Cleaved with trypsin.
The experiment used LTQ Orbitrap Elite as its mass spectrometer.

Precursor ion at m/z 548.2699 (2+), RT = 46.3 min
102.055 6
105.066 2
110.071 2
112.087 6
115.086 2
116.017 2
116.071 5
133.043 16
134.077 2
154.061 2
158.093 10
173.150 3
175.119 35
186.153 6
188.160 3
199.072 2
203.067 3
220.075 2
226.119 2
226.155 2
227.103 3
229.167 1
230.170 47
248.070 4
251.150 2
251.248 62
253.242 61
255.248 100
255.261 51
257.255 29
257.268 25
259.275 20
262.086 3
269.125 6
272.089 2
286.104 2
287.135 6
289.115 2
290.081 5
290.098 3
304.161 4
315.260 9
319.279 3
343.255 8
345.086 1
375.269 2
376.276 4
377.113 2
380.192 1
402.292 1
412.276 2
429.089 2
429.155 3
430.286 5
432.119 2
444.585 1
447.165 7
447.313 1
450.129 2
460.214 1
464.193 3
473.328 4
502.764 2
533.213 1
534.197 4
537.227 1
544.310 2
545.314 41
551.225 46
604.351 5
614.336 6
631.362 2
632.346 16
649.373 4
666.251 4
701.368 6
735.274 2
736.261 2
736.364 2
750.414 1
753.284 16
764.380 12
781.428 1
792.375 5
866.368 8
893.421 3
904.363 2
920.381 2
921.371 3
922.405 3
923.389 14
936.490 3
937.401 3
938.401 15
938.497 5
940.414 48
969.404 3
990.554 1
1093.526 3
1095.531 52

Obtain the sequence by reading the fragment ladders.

The precursor has m/z 548.2699 and charge 2+, which gives a neutral mass of 1094.525 Da.

y ladder from the C-terminus, baseline water + proton = 19.018:
y1 175.119: +156.101 = R
y2 304.161: +129.042 = E
y3 464.193: +160.032 = C(+57.02)
y4 551.225: +87.032 = S
y5 666.251: +115.026 = D
y6 753.284: +87.033 = S
Remainder from the last y ion to MH+: 342.25 = L/I with the terminal +229.16

Stepping through the b ions from the N-terminus, beginning from a proton (1.007):
b1 343.255: +342.248 = L/I with the terminal +229.16
b2 430.286: +87.031 = S
b3 545.314: +115.028 = D
b4 632.346: +87.032 = S
b5 792.375: +160.029 = C(+57.02)
Taking water and the last b ion from MH+ leaves 285.15 = perhaps E + R, or V + W (order unknown)

The sequence assigned to this spectrum is [TMT6plex]-LSDSC[Carbamidomethyl]ER, and its computed mass is 1094.523 Da. The ladders do not distinguish L from I.

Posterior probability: 99%
Assigned peaks: precursor 1095.531 | intact tag 230.170 | y_4 551.225 | b_3 545.314 | y_1 175.119 | b_4 632.346 | y_6 753.284 | Imm-C(cam) 133.043 | a_5 764.380 | y_1-NH3 158.093 | a_1 315.260 | b_1 343.255 | y_3-NH3 447.165 | Imm-E 102.055 | y_2-NH3 287.135 | Imm-R-NH3 112.087 | b_4-H2O 614.336 | b_2 430.286 | b_5 792.375 | a_4 604.351 | y_2 304.161 | y_4-NH3 534.197 | y_5 666.251 | int SDS 290.098 | y_3 464.193 | int SC[Carbamidomethyl]E 377.113 | y_6-NH3 736.261 | int SDS-H2O 272.089 | int SDSC[Carbamidomethyl] 450.129 | y_6-H2O 735.274 | b_2-H2O 412.276 | a_2 402.292 | y_4-H2O 533.213